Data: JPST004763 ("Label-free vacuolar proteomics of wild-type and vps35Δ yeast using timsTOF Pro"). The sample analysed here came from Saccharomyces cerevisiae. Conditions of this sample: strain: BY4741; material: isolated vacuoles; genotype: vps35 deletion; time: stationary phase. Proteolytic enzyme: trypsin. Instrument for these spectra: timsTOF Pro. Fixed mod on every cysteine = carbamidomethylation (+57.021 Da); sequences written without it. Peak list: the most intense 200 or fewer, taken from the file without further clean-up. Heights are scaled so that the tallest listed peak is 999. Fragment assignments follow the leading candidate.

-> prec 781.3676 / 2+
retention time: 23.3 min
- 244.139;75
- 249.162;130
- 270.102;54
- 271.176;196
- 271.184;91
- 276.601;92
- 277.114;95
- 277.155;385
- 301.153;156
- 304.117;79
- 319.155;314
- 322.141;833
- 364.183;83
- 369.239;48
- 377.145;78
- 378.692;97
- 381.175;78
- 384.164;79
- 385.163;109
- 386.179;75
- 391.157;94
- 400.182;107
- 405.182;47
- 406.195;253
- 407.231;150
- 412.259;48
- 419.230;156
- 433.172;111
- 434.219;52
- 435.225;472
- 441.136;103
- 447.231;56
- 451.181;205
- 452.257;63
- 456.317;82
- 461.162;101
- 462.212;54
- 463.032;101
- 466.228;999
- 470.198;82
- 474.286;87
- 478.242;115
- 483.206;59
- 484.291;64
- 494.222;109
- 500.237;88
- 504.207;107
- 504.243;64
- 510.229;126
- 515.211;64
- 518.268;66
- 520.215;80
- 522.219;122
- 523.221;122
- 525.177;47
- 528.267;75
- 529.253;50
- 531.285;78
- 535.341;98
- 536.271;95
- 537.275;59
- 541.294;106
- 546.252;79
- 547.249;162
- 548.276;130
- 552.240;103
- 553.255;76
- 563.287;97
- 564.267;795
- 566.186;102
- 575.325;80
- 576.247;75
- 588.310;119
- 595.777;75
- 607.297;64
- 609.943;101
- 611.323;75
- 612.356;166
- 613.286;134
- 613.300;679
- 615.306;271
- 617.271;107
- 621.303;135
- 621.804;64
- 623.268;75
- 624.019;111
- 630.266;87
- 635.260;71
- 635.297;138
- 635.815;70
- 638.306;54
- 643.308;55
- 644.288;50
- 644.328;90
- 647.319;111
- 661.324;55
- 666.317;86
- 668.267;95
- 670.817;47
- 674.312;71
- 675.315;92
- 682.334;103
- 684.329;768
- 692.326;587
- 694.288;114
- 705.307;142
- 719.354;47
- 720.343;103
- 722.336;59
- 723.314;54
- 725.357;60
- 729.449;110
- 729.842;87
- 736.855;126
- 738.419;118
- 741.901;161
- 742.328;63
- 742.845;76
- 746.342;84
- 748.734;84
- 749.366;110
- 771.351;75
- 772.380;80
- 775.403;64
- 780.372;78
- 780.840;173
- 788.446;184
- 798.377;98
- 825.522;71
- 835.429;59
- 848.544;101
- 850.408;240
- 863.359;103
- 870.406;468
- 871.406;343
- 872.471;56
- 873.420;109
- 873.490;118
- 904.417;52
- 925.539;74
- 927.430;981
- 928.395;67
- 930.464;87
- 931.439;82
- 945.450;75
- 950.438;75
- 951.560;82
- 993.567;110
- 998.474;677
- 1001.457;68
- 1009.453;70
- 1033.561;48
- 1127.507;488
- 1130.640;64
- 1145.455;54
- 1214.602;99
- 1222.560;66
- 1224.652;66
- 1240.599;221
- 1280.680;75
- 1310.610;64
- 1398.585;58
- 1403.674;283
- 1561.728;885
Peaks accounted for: [(319.155, "y3"), (466.228, "y4"), (613.300, "y5"), (684.329, "y6"), (870.406, "y7"), (927.430, "y8"), (998.474, "y9"), (1127.507, "y10"), (1240.599, "y11"), (1403.674, "y12"), (322.141, "b3"), (435.225, "b4"), (564.267, "b5"), (635.297, "b6"), (692.326, "b7"), (301.153, "y3-H2O"), (666.317, "y6-H2O"), (546.252, "b5-H2O"), (674.312, "b7-H2O"), (931.439, "b9-H2O"), (407.231, "a4"), (536.271, "a5"), (772.380, "precursor-H2O^2+"), (1561.728, "precursor"), (277.155, "int(YL)"), (386.179, "int(AGWA)"), (406.195, "int(YLE)"), (462.212, "int(GWAF)"), (537.275, "a5 13C"), (871.406, "y7 13C")]
Peptide call: SAYLEAGWAFFDGK [0.99]
Molecular formula: C75H100N16O21
Calculated monoisotopic mass: 1560.7249 Da
Bonds covered: 10 of 13
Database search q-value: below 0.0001
Species: Saccharomyces cerevisiae
Order not shown by the fragments: S1-A2, D12-K14